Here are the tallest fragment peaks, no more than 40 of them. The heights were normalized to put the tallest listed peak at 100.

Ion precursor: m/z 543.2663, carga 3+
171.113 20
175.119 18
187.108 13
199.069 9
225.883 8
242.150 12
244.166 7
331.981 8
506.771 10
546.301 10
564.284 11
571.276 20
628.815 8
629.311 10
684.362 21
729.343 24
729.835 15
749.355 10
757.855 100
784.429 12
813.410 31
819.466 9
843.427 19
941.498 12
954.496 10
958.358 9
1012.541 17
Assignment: LGGGSEDAKEIMQHR
Chance of being right: 99%
Mods: none; Molecular formula: C66H110N22O24S; Calculated monoisotopic mass: 1626.7784 Da; Precursor mass error: -0.8 ppm; Cleavages seen: 10 of 14; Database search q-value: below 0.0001; Source protein: RAC-alpha serine/threonine-protein kinase (Akt1, P31750); Protein positions: 392-406; Species: Mus musculus; Neutral mass: 1626.777 Da
Fragment assignments:
171.113 20 b2
175.119 18 y1
187.108 13 unknown
199.069 9 unknown
225.883 8 unknown
242.150 12 unknown
244.166 7 unknown
331.981 8 unknown
506.771 10 y8++
546.301 10 unknown
564.284 11 y9++
571.276 20 y4
628.815 8 y10++
629.311 10 y10++ isotope
684.362 21 y5
729.343 24 y13++
729.835 15 unknown
749.355 10 unknown
757.855 100 y14++
784.429 12 unknown
813.410 31 y6
819.466 9 unknown
843.427 19 unknown
941.498 12 y7
954.496 10 unknown
958.358 9 unknown
1012.541 17 y8

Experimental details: organism=Mus musculus. The proteins underwent trypsin digestion. Spectra from Orbitrap Exploris 480, fragmentation method HCD.